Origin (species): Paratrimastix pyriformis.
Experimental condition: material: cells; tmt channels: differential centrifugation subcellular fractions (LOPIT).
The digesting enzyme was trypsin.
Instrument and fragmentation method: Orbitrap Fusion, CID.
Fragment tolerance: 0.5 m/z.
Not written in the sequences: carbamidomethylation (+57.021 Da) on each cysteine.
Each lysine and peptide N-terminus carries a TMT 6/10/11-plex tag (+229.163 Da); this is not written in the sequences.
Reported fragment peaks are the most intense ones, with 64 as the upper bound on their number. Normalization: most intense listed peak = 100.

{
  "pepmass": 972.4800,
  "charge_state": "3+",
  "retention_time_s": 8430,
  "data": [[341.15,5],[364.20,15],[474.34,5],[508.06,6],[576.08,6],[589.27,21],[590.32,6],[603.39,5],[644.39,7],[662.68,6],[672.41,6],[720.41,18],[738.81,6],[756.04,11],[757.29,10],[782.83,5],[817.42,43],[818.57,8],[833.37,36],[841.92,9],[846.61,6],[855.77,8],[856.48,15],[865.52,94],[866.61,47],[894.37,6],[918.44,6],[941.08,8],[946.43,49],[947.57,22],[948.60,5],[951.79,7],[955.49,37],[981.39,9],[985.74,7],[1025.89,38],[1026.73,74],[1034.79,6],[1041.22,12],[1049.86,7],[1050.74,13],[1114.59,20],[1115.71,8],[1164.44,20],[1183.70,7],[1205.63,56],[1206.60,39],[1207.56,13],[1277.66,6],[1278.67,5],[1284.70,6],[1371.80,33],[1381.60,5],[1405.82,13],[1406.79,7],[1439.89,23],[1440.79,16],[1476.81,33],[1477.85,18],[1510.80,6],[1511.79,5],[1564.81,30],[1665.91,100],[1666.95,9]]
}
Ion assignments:
865.52	y(7)+
1205.63	y(10)+
1439.89	y(12)+
720.41	y(12)++
1510.80	y(13)+
756.04	y(13)++
985.74	y(17)++
1164.44	y(20)++
474.34	b(2)+
589.27	b(3)+
817.42	b(5)+
946.43	b(6)+
1114.59	b(8)+
1277.66	b(9)+
1405.82	b(10)+
1476.81	b(11)+
1025.89	b(16)++
1041.22	y(18)-H2O++
590.32	b(3)+ iso1
818.57	b(5)+ iso1
866.61	y(7)+ iso1
947.57	b(6)+ iso1
1115.71	b(8)+ iso1
1206.60	y(10)+ iso1
1278.67	b(9)+ iso1
1406.79	b(10)+ iso1
1440.79	y(12)+ iso1
1477.85	b(11)+ iso1
1511.79	y(13)+ iso1
Possible peptides:
1) LMDLDEPAYQAPHPQDPFLAFDR [99%]
Modifications: only the fixed ones | Molecular formula: C130[13C]4H196N31[15N]O39S | Mass error: +0.7 ppm | Explained intensity: 55% | Species: Paratrimastix pyriformis